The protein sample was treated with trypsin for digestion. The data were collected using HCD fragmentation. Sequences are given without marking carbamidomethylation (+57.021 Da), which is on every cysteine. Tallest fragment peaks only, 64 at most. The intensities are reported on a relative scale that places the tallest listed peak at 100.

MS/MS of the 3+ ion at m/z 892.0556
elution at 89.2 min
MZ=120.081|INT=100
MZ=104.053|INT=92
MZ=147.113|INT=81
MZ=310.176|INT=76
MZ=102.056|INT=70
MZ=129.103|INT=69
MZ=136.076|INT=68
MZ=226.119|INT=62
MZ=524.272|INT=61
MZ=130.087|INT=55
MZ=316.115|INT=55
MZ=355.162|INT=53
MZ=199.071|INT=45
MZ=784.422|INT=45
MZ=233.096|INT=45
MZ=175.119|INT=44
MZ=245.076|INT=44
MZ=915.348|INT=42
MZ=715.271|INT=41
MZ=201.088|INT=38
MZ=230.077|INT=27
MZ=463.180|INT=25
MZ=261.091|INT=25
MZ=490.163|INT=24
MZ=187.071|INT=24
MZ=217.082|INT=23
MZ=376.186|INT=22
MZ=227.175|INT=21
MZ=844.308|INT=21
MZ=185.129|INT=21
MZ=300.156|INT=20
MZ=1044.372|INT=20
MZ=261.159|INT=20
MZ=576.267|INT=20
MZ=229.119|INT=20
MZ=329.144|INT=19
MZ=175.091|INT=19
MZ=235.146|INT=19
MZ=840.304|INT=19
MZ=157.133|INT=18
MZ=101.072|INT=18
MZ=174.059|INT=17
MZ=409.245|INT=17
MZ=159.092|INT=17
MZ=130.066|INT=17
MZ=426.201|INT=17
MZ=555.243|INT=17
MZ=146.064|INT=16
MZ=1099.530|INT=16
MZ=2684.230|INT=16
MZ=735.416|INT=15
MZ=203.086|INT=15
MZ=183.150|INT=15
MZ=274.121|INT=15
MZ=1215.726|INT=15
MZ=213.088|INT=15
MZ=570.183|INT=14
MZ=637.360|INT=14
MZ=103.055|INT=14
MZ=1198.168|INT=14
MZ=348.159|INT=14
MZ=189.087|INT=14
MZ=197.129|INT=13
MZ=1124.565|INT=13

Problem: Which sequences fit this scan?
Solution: MENDPQEAESEMALDAEFLDVYK
Assignment confidence: near certain

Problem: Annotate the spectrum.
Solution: y1+ 147.113, y2+ 310.176, y3+ 409.245, y4+ 524.272, y5+ 637.360, y6+ 784.422, y9+ 1099.530, b2+ 261.091, b4+ 490.163, b6+ 715.271, b7+ 844.308, b8+ 915.348, y1-H2O+ 129.103, y1-NH3+ 130.087, b5-NH3+ 570.183, a2+ 233.096, internal AL-CO 157.133, internal MA-CO 175.091, internal AL 185.129, internal DA 187.071, internal ES-CO 189.087, internal ES-H2O 199.071, internal EA 201.088, internal MA 203.086, internal DP 213.088, internal ES 217.082, internal PQ 226.119, internal LD 229.119, internal ND 230.077, internal FL 261.159, internal ALD 300.156, internal DAE 316.115, internal QEA 329.144, internal PQE 355.162, internal FLD 376.186, internal PQEA 426.201, internal DAEF 463.180, internal PQEAE 555.243, immonium Q 101.072, immonium E 102.056, immonium M 104.053, immonium F 120.081, immonium Y 136.076

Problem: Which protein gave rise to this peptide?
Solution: Rab-like protein 6 (RABL6, Q3YEC7), residues 116 to 138.

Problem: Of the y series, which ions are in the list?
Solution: y1, y2, y3, y4, y5, y6 and y9.

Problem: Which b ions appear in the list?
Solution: b2, b4, b6, b7 and b8.